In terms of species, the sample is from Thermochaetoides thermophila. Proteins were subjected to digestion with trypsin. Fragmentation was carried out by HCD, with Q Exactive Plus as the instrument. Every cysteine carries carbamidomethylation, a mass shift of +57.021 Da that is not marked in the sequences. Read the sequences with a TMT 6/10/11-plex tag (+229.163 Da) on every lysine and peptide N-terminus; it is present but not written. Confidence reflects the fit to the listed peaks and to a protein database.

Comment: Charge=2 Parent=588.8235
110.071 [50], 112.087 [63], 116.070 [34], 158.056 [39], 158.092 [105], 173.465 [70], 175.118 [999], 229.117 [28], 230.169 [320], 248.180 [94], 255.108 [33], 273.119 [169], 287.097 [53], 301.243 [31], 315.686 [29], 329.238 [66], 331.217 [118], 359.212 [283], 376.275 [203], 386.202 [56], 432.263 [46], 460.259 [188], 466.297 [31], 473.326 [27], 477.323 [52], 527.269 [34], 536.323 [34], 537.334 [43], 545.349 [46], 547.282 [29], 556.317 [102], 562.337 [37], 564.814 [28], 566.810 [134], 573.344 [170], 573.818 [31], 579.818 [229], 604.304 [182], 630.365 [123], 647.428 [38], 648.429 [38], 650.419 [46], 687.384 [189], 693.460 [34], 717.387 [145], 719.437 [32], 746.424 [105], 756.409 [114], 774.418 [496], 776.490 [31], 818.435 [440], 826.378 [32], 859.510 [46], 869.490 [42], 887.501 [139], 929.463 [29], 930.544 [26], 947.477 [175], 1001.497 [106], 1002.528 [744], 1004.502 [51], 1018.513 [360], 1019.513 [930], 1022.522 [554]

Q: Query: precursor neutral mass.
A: The neutral mass is 1175.632 Da, from (m/z − 1.00728) × 2.

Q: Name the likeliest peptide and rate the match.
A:
1. ETLGGSLDR	99%

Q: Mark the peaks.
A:
* 175.118 = y1 +R
* 547.282 = y5
* 604.304 = y6 +G
* 717.387 = y7 +L
* 818.435 = y8 +T
* 359.212 = b1 +E
* 460.259 = b2 +T
* 573.344 = b3 +L
* 630.365 = b4 +G
* 687.384 = b5 +G
* 774.418 = b6 +S
* 887.501 = b7 +L
* 1002.528 = b8 +D
* 158.092 = y1-NH3
* 273.119 = y2-NH3
* 386.202 = y3-NH3
* 756.409 = b6-H2O
* 869.490 = b7-H2O
* 331.217 = a1
* 432.263 = a2
* 545.349 = a3
* 746.424 = a6
* 859.510 = a7
* 579.818 = prec-H2O(2+)
* 229.117 = int(LD)
* 112.087 = imm R-NH3
* 230.169 = tag ion

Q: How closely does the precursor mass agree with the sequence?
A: theoretical_mz=588.8247; error=-2.1 ppm.

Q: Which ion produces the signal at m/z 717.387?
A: m/z 717.387 is labelled y7, which refers to the last 7 residues (LGGSLDR), charge 1+.

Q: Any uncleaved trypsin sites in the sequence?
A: No, none.